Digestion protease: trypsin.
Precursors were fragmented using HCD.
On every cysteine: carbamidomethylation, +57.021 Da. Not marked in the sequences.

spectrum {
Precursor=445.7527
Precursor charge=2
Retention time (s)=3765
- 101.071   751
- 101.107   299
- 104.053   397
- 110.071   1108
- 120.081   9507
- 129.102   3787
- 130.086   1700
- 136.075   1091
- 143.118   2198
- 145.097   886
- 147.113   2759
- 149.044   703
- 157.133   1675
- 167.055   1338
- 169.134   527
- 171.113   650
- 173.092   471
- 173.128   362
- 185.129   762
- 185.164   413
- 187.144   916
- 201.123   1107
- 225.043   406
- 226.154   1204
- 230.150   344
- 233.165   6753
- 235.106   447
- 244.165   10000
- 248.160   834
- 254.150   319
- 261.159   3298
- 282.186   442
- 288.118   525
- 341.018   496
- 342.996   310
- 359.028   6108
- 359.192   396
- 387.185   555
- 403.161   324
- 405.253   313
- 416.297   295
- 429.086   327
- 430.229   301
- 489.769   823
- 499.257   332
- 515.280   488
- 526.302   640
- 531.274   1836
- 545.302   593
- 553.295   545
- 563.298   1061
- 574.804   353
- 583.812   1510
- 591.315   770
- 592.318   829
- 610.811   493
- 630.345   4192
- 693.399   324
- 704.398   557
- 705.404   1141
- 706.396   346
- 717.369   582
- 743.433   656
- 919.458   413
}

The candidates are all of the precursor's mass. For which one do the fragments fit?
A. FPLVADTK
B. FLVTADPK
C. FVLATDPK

Answer: B

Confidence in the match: 99%
Peaks accounted for: 244.17 (y2); 120.08 (immonium F); 233.17 (a2); 630.35 (y6); 129.10 (y1-H2O); 261.16 (b2); 147.11 (y1); 531.27 (y5); 130.09 (y1-NH3); 226.15 (y2-H2O); 201.12 (internal VT); 145.10 (internal TA-CO); 743.43 (y7); 387.19 (internal VTAD); 288.12 (internal TAD); 173.09 (internal TA); 359.19 (y3); 173.13 (internal VT-CO); 430.23 (y4); 101.11 (immonium K)